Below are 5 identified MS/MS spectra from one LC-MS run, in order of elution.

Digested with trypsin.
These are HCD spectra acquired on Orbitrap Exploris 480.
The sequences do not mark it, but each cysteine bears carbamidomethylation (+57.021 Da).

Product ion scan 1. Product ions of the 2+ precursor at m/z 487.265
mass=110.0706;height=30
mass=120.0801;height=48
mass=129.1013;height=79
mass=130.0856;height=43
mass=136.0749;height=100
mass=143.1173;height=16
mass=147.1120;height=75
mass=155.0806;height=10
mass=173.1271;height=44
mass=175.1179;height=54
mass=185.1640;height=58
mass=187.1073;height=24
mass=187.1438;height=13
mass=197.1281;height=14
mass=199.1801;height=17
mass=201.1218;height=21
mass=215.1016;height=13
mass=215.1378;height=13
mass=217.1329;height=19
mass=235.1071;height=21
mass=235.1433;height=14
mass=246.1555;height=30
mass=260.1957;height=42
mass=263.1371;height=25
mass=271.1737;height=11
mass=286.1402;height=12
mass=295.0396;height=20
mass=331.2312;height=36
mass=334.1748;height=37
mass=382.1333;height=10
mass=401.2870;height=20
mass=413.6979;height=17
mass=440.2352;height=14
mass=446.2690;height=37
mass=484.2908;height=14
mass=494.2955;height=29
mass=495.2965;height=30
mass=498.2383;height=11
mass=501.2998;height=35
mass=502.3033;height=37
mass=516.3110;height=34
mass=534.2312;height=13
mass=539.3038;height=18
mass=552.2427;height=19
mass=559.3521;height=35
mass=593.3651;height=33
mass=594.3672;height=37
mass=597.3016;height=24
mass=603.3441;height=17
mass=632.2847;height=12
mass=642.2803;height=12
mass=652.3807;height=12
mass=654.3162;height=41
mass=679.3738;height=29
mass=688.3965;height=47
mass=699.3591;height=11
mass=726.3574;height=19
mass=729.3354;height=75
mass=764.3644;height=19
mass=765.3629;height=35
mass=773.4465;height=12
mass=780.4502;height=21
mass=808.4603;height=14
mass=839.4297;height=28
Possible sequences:
1) DGLEISIAR (prob. 0.90)
Elemental formula: C41H72N12O15
Fragment ions:
mass=110.0706;height=30 (?)
mass=120.0801;height=48 (?)
mass=129.1013;height=79 (?)
mass=130.0856;height=43 (?)
mass=136.0749;height=100 (?)
mass=143.1173;height=16 (?)
mass=147.1120;height=75 (?)
mass=155.0806;height=10 (?)
mass=173.1271;height=44 (?)
mass=175.1179;height=54 (y1)
mass=185.1640;height=58 (?)
mass=187.1073;height=24 (?)
mass=187.1438;height=13 (?)
mass=197.1281;height=14 (?)
mass=199.1801;height=17 (?)
mass=201.1218;height=21 (?)
mass=215.1016;height=13 (?)
mass=215.1378;height=13 (?)
mass=217.1329;height=19 (?)
mass=235.1071;height=21 (?)
mass=235.1433;height=14 (?)
mass=246.1555;height=30 (y2)
mass=260.1957;height=42 (?)
mass=263.1371;height=25 (?)
mass=271.1737;height=11 (y5-H2O^2+)
mass=286.1402;height=12 (b3)
mass=295.0396;height=20 (?)
mass=331.2312;height=36 (?)
mass=334.1748;height=37 (?)
mass=382.1333;height=10 (?)
mass=401.2870;height=20 (?)
mass=413.6979;height=17 (?)
mass=440.2352;height=14 (?)
mass=446.2690;height=37 (y4)
mass=484.2908;height=14 (?)
mass=494.2955;height=29 (?)
mass=495.2965;height=30 (?)
mass=498.2383;height=11 (?)
mass=501.2998;height=35 (?)
mass=502.3033;height=37 (?)
mass=516.3110;height=34 (?)
mass=534.2312;height=13 (?)
mass=539.3038;height=18 (?)
mass=552.2427;height=19 (?)
mass=559.3521;height=35 (y5)
mass=593.3651;height=33 (?)
mass=594.3672;height=37 (?)
mass=597.3016;height=24 (?)
mass=603.3441;height=17 (?)
mass=632.2847;height=12 (?)
mass=642.2803;height=12 (?)
mass=652.3807;height=12 (?)
mass=654.3162;height=41 (?)
mass=679.3738;height=29 (?)
mass=688.3965;height=47 (y6)
mass=699.3591;height=11 (?)
mass=726.3574;height=19 (?)
mass=729.3354;height=75 (?)
mass=764.3644;height=19 (?)
mass=765.3629;height=35 (?)
mass=773.4465;height=12 (?)
mass=780.4502;height=21 (?)
mass=808.4603;height=14 (?)
mass=839.4297;height=28 (?)

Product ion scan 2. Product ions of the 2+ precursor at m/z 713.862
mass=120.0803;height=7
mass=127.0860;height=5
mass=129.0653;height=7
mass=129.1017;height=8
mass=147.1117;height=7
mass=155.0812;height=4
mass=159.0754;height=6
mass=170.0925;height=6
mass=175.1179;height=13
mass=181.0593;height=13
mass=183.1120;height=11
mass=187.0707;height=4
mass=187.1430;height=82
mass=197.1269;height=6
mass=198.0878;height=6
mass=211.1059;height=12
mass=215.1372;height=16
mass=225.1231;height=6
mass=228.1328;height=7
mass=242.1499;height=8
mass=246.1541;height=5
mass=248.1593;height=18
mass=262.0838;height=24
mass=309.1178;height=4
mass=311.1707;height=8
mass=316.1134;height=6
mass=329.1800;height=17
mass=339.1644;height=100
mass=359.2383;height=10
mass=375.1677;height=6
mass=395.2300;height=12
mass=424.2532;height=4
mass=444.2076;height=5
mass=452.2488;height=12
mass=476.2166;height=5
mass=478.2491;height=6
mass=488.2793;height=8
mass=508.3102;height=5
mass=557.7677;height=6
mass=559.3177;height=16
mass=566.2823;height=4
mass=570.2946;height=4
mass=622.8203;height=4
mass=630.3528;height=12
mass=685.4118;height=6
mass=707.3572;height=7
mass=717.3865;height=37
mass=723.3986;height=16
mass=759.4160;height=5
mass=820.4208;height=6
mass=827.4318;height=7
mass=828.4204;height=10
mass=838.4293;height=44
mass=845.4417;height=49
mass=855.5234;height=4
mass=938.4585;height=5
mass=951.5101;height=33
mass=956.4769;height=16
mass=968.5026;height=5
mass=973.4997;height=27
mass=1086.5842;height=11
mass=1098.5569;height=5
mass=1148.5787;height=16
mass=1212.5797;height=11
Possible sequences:
1) TINM(+15.99)IDTNLFTK (prob. 0.99)
Elemental formula: C62H103N15O21S
Fragment ions:
mass=120.0803;height=7 (imm. F)
mass=127.0860;height=5 (?)
mass=129.0653;height=7 (?)
mass=129.1017;height=8 (y1-H2O)
mass=147.1117;height=7 (y1)
mass=155.0812;height=4 (?)
mass=159.0754;height=6 (?)
mass=170.0925;height=6 (?)
mass=175.1179;height=13 (?)
mass=181.0593;height=13 (?)
mass=183.1120;height=11 (?)
mass=187.0707;height=4 (?)
mass=187.1430;height=82 (a2)
mass=197.1269;height=6 (b2-H2O)
mass=198.0878;height=6 (?)
mass=211.1059;height=12 (?)
mass=215.1372;height=16 (b2)
mass=225.1231;height=6 (?)
mass=228.1328;height=7 (?)
mass=242.1499;height=8 (?)
mass=246.1541;height=5 (?)
mass=248.1593;height=18 (y2)
mass=262.0838;height=24 (?)
mass=309.1178;height=4 (?)
mass=311.1707;height=8 (b3-H2O)
mass=316.1134;height=6 (?)
mass=329.1800;height=17 (b3)
mass=339.1644;height=100 (?)
mass=359.2383;height=10 (?)
mass=375.1677;height=6 (INM(+15.99) internal)
mass=395.2300;height=12 (y3)
mass=424.2532;height=4 (?)
mass=444.2076;height=5 (IDTN internal)
mass=452.2488;height=12 (?)
mass=476.2166;height=5 (b4)
mass=478.2491;height=6 (?)
mass=488.2793;height=8 (?)
mass=508.3102;height=5 (y4)
mass=557.7677;height=6 (?)
mass=559.3177;height=16 (?)
mass=566.2823;height=4 (?)
mass=570.2946;height=4 (?)
mass=622.8203;height=4 (?)
mass=630.3528;height=12 (?)
mass=685.4118;height=6 (?)
mass=707.3572;height=7 (?)
mass=717.3865;height=37 (?)
mass=723.3986;height=16 (y6)
mass=759.4160;height=5 (?)
mass=820.4208;height=6 (y7-H2O)
mass=827.4318;height=7 (?)
mass=828.4204;height=10 (?)
mass=838.4293;height=44 (y7)
mass=845.4417;height=49 (?)
mass=855.5234;height=4 (?)
mass=938.4585;height=5 (?)
mass=951.5101;height=33 (y8)
mass=956.4769;height=16 (?)
mass=968.5026;height=5 (b9-CH4SO)
mass=973.4997;height=27 (?)
mass=1086.5842;height=11 (?)
mass=1098.5569;height=5 (y9)
mass=1148.5787;height=16 (?)
mass=1212.5797;height=11 (y10)

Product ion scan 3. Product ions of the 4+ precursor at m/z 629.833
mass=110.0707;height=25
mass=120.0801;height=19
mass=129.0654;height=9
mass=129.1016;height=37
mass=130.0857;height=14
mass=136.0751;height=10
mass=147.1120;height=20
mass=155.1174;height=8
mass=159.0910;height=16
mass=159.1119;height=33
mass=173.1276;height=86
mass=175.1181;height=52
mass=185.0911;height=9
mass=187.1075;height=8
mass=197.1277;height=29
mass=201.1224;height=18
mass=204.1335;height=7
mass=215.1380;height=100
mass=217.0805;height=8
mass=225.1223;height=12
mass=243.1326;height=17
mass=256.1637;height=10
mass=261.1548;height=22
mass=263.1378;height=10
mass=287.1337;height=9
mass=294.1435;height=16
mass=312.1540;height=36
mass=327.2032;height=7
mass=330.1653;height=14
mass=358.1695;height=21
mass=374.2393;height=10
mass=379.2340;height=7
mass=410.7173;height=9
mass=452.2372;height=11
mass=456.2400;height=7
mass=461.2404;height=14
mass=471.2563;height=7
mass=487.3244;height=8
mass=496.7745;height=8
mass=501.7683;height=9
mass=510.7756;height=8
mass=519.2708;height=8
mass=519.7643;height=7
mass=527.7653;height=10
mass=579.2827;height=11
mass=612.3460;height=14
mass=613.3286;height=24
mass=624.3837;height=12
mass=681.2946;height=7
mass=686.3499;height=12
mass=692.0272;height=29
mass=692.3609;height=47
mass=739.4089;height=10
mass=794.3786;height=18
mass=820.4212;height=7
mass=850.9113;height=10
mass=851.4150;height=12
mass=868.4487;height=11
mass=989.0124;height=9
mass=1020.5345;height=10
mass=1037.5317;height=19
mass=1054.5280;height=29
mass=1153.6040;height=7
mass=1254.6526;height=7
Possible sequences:
1) EISIPSKEHLQTVWEDHLINK (prob. 0.99)
Elemental formula: C113H178N30O35
Fragment ions:
mass=110.0707;height=25 (imm. H)
mass=120.0801;height=19 (?)
mass=129.0654;height=9 (?)
mass=129.1016;height=37 (y1-H2O)
mass=130.0857;height=14 (y1-NH3)
mass=136.0751;height=10 (?)
mass=147.1120;height=20 (y1)
mass=155.1174;height=8 (?)
mass=159.0910;height=16 (imm. W)
mass=159.1119;height=33 (?)
mass=173.1276;height=86 (IS-CO internal)
mass=175.1181;height=52 (?)
mass=185.0911;height=9 (PS internal)
mass=187.1075;height=8 (?)
mass=197.1277;height=29 (?)
mass=201.1224;height=18 (IS internal)
mass=204.1335;height=7 (?)
mass=215.1380;height=100 (a2)
mass=217.0805;height=8 (?)
mass=225.1223;height=12 (b2-H2O)
mass=243.1326;height=17 (b2)
mass=256.1637;height=10 (?)
mass=261.1548;height=22 (y2)
mass=263.1378;height=10 (?)
mass=287.1337;height=9 (?)
mass=294.1435;height=16 (?)
mass=312.1540;height=36 (b3-H2O)
mass=327.2032;height=7 (?)
mass=330.1653;height=14 (b3)
mass=358.1695;height=21 (?)
mass=374.2393;height=10 (y3)
mass=379.2340;height=7 (?)
mass=410.7173;height=9 (?)
mass=452.2372;height=11 (?)
mass=456.2400;height=7 (?)
mass=461.2404;height=14 (?)
mass=471.2563;height=7 (?)
mass=487.3244;height=8 (y4)
mass=496.7745;height=8 (?)
mass=501.7683;height=9 (?)
mass=510.7756;height=8 (?)
mass=519.2708;height=8 (?)
mass=519.7643;height=7 (?)
mass=527.7653;height=10 (y8^2+)
mass=579.2827;height=11 (?)
mass=612.3460;height=14 (?)
mass=613.3286;height=24 (?)
mass=624.3837;height=12 (y5)
mass=681.2946;height=7 (?)
mass=686.3499;height=12 (?)
mass=692.0272;height=29 (y17^3+)
mass=692.3609;height=47 (y17^3+ isotope)
mass=739.4089;height=10 (y6)
mass=794.3786;height=18 (?)
mass=820.4212;height=7 (?)
mass=850.9113;height=10 (?)
mass=851.4150;height=12 (y7-NH3)
mass=868.4487;height=11 (y7)
mass=989.0124;height=9 (y16^2+)
mass=1020.5345;height=10 (?)
mass=1037.5317;height=19 (y17^2+)
mass=1054.5280;height=29 (y8)
mass=1153.6040;height=7 (y9)
mass=1254.6526;height=7 (y10)

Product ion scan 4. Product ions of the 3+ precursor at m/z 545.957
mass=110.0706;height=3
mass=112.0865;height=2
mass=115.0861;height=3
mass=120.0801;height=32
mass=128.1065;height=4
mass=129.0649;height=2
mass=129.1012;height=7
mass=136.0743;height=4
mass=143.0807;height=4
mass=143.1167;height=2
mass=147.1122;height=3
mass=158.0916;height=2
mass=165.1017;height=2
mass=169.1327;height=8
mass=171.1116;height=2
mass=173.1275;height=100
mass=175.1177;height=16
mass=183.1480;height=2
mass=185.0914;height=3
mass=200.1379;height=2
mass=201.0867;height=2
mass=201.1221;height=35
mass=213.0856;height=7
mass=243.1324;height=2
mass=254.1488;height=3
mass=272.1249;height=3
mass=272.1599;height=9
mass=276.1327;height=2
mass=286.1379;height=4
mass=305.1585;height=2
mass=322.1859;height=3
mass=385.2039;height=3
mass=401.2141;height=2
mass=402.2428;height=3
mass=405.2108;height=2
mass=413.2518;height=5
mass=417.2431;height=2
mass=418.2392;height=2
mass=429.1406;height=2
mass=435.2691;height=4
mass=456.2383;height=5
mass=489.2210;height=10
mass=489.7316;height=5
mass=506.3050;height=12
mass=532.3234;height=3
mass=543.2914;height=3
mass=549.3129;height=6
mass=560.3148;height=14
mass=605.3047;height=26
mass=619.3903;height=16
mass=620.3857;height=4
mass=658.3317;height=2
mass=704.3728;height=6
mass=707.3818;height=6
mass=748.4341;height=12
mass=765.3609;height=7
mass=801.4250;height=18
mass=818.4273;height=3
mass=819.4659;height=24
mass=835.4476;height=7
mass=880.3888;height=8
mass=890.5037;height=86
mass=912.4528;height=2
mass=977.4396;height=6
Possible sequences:
1) KGNIFFQPVGMLER (prob. 0.99)
Elemental formula: C75H118N20O19S
Fragment ions:
mass=110.0706;height=3 (?)
mass=112.0865;height=2 (imm. R-NH3)
mass=115.0861;height=3 (?)
mass=120.0801;height=32 (imm. F)
mass=128.1065;height=4 (?)
mass=129.0649;height=2 (?)
mass=129.1012;height=7 (?)
mass=136.0743;height=4 (?)
mass=143.0807;height=4 (?)
mass=143.1167;height=2 (?)
mass=147.1122;height=3 (?)
mass=158.0916;height=2 (y1-NH3)
mass=165.1017;height=2 (?)
mass=169.1327;height=8 (?)
mass=171.1116;height=2 (?)
mass=173.1275;height=100 (?)
mass=175.1177;height=16 (y1)
mass=183.1480;height=2 (?)
mass=185.0914;height=3 (?)
mass=200.1379;height=2 (?)
mass=201.0867;height=2 (?)
mass=201.1221;height=35 (?)
mass=213.0856;height=7 (?)
mass=243.1324;height=2 (?)
mass=254.1488;height=3 (PVG internal)
mass=272.1249;height=3 (?)
mass=272.1599;height=9 (?)
mass=276.1327;height=2 (?)
mass=286.1379;height=4 (?)
mass=305.1585;height=2 (?)
mass=322.1859;height=3 (?)
mass=385.2039;height=3 (?)
mass=401.2141;height=2 (y7^2+)
mass=402.2428;height=3 (?)
mass=405.2108;height=2 (?)
mass=413.2518;height=5 (b4)
mass=417.2431;height=2 (y3)
mass=418.2392;height=2 (?)
mass=429.1406;height=2 (?)
mass=435.2691;height=4 (?)
mass=456.2383;height=5 (y8-H2O^2+)
mass=489.2210;height=10 (?)
mass=489.7316;height=5 (?)
mass=506.3050;height=12 (?)
mass=532.3234;height=3 (a5)
mass=543.2914;height=3 (b5-NH3)
mass=549.3129;height=6 (?)
mass=560.3148;height=14 (b5)
mass=605.3047;height=26 (y5)
mass=619.3903;height=16 (?)
mass=620.3857;height=4 (?)
mass=658.3317;height=2 (?)
mass=704.3728;height=6 (y6)
mass=707.3818;height=6 (b6)
mass=748.4341;height=12 (?)
mass=765.3609;height=7 (?)
mass=801.4250;height=18 (y7)
mass=818.4273;height=3 (p^2+)
mass=819.4659;height=24 (?)
mass=835.4476;height=7 (b7)
mass=880.3888;height=8 (?)
mass=890.5037;height=86 (?)
mass=912.4528;height=2 (y8-NH3)
mass=977.4396;height=6 (?)
Likely interfering peptide: TVAAELAIFR, charge 2, m/z 545.81; its peaks: b2 (201.1221); b3 (272.1599); y2 (322.1859); y3 (435.2691); y4 (506.3050); y5 (619.3903); y6 (748.4341); y7 (819.4659); y8 (890.5037)

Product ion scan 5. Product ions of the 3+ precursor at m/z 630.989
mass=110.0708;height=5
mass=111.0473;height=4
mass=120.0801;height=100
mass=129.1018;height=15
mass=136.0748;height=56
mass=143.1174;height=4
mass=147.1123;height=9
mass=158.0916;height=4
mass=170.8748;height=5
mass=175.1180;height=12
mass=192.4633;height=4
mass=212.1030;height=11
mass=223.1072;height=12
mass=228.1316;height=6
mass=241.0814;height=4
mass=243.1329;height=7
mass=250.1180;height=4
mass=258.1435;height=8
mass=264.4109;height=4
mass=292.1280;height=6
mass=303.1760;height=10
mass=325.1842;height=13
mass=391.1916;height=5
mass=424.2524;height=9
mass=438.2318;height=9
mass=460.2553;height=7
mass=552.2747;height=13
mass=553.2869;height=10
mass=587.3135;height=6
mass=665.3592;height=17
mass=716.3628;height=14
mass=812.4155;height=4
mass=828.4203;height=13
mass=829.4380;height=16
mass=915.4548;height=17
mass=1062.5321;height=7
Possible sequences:
1) YPNIVELFSYLNYQK (prob. 0.99)
Elemental formula: C91H131N19O25
Fragment ions:
mass=110.0708;height=5 (?)
mass=111.0473;height=4 (?)
mass=120.0801;height=100 (imm. F)
mass=129.1018;height=15 (y1-H2O)
mass=136.0748;height=56 (imm. Y)
mass=143.1174;height=4 (?)
mass=147.1123;height=9 (y1)
mass=158.0916;height=4 (?)
mass=170.8748;height=5 (?)
mass=175.1180;height=12 (?)
mass=192.4633;height=4 (?)
mass=212.1030;height=11 (PN internal)
mass=223.1072;height=12 (?)
mass=228.1316;height=6 (NI internal)
mass=241.0814;height=4 (?)
mass=243.1329;height=7 (EL internal)
mass=250.1180;height=4 (?)
mass=258.1435;height=8 (y2-NH3)
mass=264.4109;height=4 (?)
mass=292.1280;height=6 (YQ internal)
mass=303.1760;height=10 (?)
mass=325.1842;height=13 (PNI internal)
mass=391.1916;height=5 (?)
mass=424.2524;height=9 (PNIV internal)
mass=438.2318;height=9 (y3)
mass=460.2553;height=7 (?)
mass=552.2747;height=13 (y4)
mass=553.2869;height=10 (?)
mass=587.3135;height=6 (b5)
mass=665.3592;height=17 (y5)
mass=716.3628;height=14 (b6)
mass=812.4155;height=4 (b7-NH3)
mass=828.4203;height=13 (y6)
mass=829.4380;height=16 (b7)
mass=915.4548;height=17 (y7)
mass=1062.5321;height=7 (y8)